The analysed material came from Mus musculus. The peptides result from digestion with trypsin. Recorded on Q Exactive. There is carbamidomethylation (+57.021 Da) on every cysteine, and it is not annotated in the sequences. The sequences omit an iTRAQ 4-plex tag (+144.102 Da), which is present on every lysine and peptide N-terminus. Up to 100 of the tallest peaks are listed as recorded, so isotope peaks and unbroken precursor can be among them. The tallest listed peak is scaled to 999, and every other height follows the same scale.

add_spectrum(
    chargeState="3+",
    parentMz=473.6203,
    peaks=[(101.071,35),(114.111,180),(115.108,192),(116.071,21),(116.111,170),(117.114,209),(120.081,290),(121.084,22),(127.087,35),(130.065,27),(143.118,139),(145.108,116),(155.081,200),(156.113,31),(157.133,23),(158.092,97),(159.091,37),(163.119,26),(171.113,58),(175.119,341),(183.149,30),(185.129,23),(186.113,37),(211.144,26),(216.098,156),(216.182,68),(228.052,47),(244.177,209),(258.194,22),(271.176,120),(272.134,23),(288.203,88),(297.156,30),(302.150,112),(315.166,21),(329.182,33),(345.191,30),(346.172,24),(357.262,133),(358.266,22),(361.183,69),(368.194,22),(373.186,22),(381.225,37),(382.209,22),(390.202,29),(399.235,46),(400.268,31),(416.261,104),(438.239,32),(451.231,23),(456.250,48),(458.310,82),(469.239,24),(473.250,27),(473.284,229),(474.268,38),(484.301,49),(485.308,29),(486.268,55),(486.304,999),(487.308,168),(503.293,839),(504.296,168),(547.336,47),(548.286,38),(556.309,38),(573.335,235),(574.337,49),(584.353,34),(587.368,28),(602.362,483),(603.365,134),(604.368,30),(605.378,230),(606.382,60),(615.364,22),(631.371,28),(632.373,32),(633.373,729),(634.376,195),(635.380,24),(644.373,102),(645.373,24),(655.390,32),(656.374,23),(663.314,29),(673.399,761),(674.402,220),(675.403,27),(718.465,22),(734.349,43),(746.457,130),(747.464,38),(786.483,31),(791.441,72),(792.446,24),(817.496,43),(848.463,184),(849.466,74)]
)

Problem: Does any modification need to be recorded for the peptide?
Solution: Negative.

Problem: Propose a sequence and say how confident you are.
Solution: VLEFIAVSQLR, probability 99%

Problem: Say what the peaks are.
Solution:
ion	m/z
immonium Q	101.071
reporter ion	114.111
reporter ion	115.108
reporter ion	116.111
reporter ion	117.114
immonium F	120.081
immonium F isotope	121.084
internal-AV-CO	143.118
cleaved tag	145.108
internal-IA-CO	157.133
y1-NH3+	158.092
internal-AV	171.113
y1+	175.119
internal-IA	185.129
internal-SQ	216.098
a1+	216.182
b1+	244.177
y2-NH3+	271.176
y2+	288.203
internal-VSQ-H2O	297.156
internal-VSQ	315.166
internal-SQL	329.182
b2+	357.262
b2+ isotope	358.266
internal-LEF	390.202
y3-NH3+	399.235
y3+	416.261
a3+	458.310
y4-NH3+	486.268
b3+	486.304
b3+ isotope	487.308
y4+	503.293
y4+ isotope	504.296
y5-H2O+	584.353
y5+	602.362
y5+ isotope	603.365
y5+ 2nd isotope	604.368
a4+	605.378
a4+ isotope	606.382
b4-H2O+	615.364
b4+	633.373
b4+ isotope	634.376
b4+ 2nd isotope	635.380
y6-H2O+	655.390
y6-NH3+	656.374
y6+	673.399
y6+ isotope	674.402
y6+ 2nd isotope	675.403
a5+	718.465
b5+	746.457
b5+ isotope	747.464
y7+	786.483
b6+	817.496

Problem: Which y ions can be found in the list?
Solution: y1, y2, y3, y4, y5, y6 and y7.

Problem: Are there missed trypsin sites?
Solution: The peptide contains none.